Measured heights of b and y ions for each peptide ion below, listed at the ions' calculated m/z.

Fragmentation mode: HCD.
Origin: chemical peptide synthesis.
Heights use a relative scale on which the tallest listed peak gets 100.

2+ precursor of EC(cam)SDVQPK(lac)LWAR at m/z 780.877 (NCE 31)
175.119 10 y1
246.156 11 y2
421.748 6 y6^2
432.235 17 y3
535.311 1 y8^2
545.319 10 y4
745.436 4 y5
842.488 100 y6
970.547 35 y7
1069.615 9 y8
1184.642 8 y9
1271.674 19 y10

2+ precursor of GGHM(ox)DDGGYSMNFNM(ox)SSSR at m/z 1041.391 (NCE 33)
175.119 14 y1
252.109 100 b3
262.151 11 y2
349.183 11 y3
399.145 20 b4
436.215 20 y4
629.198 14 b6
697.293 14 y6
958.405 14 y8
1089.445 15 y9
1176.477 16 y10
1339.541 11 y11
1453.583 26 y13
1568.610 13 y14

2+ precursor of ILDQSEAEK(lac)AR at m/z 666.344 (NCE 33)
175.119 10 y1
227.175 20 b2
246.156 8 y2
323.680 1 y5^2
342.202 9 b3
446.272 13 y3
470.261 1 b4
495.746 1 y8^2
557.293 2 b5
575.315 14 y4
609.802 1 y10^2
646.352 32 y5
757.373 2 b7
775.394 27 y6
862.427 63 y7
990.485 30 y8
1105.512 100 y9
1218.596 16 y10

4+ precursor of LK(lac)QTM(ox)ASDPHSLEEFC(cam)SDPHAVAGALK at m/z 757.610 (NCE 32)
147.113 39 y1
260.197 4 y2
314.207 49 b2
331.234 1 y3
383.732 10 y8^2
388.255 4 y4
432.259 100 y9^2
442.266 12 b3
459.293 6 y5
489.772 1 y10^2
501.242 1 y14^3
533.288 4 y11^2
543.314 11 b4
558.361 2 y6
629.398 20 y7
642.798 3 b11^2
690.349 9 b5
699.340 1 b12^2
756.351 14 y21^3
761.386 1 b6
766.457 3 y8
800.347 1 b20^3
828.383 1 b14^2
848.418 1 b7
863.510 22 y9
905.411 7 y25^3
963.445 9 b8
978.537 4 y10
1065.569 1 y11
1082.962 1 b18^2

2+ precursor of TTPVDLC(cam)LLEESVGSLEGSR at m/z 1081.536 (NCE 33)
175.119 30 y1
203.103 12 b2
262.151 6 y2
319.172 47 y3
448.215 20 y4
561.299 17 y5
648.331 18 y6
705.353 61 y7
787.365 6 b7
804.421 27 y8
891.453 53 y9
1020.496 60 y10
1149.538 100 y11
1262.622 79 y12
1375.706 51 y13
1535.737 47 y14
1648.821 16 y15
1763.848 11 y16

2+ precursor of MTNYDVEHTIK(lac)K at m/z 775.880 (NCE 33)
147.113 100 y1
233.095 35 b2
347.138 26 b3
347.229 73 y2
460.313 15 y3
561.361 31 y4
602.814 18 y9^2
659.836 23 y10^2
698.420 45 y5
710.359 13 y11^2
827.462 44 y6
853.340 7 b7
926.531 38 y7
1041.557 51 y8
1204.621 38 y9
1318.664 27 y10
1404.646 9 b11

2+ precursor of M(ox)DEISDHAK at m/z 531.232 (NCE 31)
147.113 71 y1
218.150 24 y2
263.070 69 b2
335.680 1 y6^2
355.209 35 y3
392.112 47 b3
400.201 6 y7^2
422.661 3 b7^2
457.714 7 y8^2
470.236 18 y4
505.196 8 b4
557.268 100 y5
592.228 1 b5
670.352 67 y6
799.394 33 y7
844.314 2 b7
914.421 42 y8

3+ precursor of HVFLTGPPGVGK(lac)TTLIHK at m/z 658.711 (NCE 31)
119.071 4 b2^2
147.113 82 y1
237.135 68 b2
284.172 73 y2
356.721 4 y6^2
376.708 6 b7^2
384.203 41 b3
397.256 14 y3
425.235 52 b8^2
456.779 5 y7^2
485.290 39 y8^2
497.287 10 b4
503.279 23 b10^2
510.340 17 y4
534.824 7 y9^2
598.335 9 b5
611.388 7 y5
611.861 41 y11^2
655.356 96 b6
688.898 12 y13^2
712.435 49 y6
739.422 15 y14^2
849.462 2 b8
906.483 29 b9
912.551 19 y7
919.033 3 y17^2
969.573 100 y8
1005.552 46 b10
1062.573 4 b11
1125.663 54 y10
1222.715 36 y11
1477.837 9 y14

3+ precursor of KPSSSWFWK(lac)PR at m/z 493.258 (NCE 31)
136.589 5 y2^2
157.097 7 b3^2
175.119 24 y1
226.155 7 b2
236.648 5 y3^2
272.172 44 y2
313.187 3 b3
329.687 9 y4^2
337.169 3 b6^2
400.219 3 b4
403.221 10 y5^2
472.288 59 y3
487.251 14 b5
496.261 1 y6^2
503.743 1 b8^2
583.293 1 y8^2
603.801 1 b9^2
658.367 100 y4
673.330 43 b6
675.336 2 y10^2
805.436 19 y5
820.399 17 b7
1006.478 4 b8
1165.579 1 y8
1206.594 1 b9

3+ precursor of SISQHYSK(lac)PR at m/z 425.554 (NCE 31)
136.589 1 y2^2
175.119 60 y1
201.123 29 b2
236.648 1 y3^2
272.172 19 y2
280.164 1 y4^2
288.155 2 b3
358.672 1 b6^2
361.695 4 y5^2
416.214 1 b4
430.225 76 y6^2
472.288 7 y3
494.254 4 y7^2
502.246 2 b8^2
537.770 100 y8^2
553.273 4 b5
559.320 52 y4
594.312 7 y9^2
722.383 54 y5
803.368 3 b7
859.442 39 y6
987.501 1 y7

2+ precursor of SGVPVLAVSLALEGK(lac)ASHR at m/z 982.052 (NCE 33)
175.119 26 y1
244.129 7 b3
312.178 5 y2
341.182 14 b4
399.210 7 y3
440.250 8 b5
470.247 9 y4
553.334 11 b6
624.372 15 b7
723.440 7 b8
727.385 36 y6
762.431 4 y14^2
856.427 17 y7
860.491 11 y16^2
969.511 29 y8
1040.548 60 y9
1153.632 23 y10
1240.664 100 y11
1339.733 47 y12
1410.770 55 y13
1523.854 26 y14
1622.922 5 y15
1719.975 9 y16

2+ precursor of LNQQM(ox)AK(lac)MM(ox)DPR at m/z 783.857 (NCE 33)
175.119 7 y1
228.134 6 b2
272.172 100 y2
356.193 6 b3
484.251 2 b4
534.234 5 y4
631.287 2 b5
665.275 14 y5
702.324 3 b6
865.391 8 y6
936.428 10 y7
1083.463 6 y8
1211.522 4 y9

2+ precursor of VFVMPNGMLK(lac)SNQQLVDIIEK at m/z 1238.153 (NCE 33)
147.113 17 y1
247.144 100 b2
276.155 15 y2
346.213 57 b3
389.239 20 y3
502.324 13 y4
617.350 19 y5
716.419 10 y6
829.503 11 y7
1199.663 11 y10
1286.695 26 y11
1486.811 11 y12

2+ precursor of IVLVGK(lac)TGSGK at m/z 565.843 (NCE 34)
147.113 6 y1
204.134 4 y2
213.160 88 b2
291.166 5 y3
326.244 24 b3
348.188 15 y4
353.690 1 y7^2
403.224 3 y8^2
420.763 1 b8^2
449.235 29 y5
459.766 3 y9^2
649.352 7 y6
706.373 100 y7
805.441 65 y8
840.519 3 b8
918.525 95 y9
1017.594 14 y10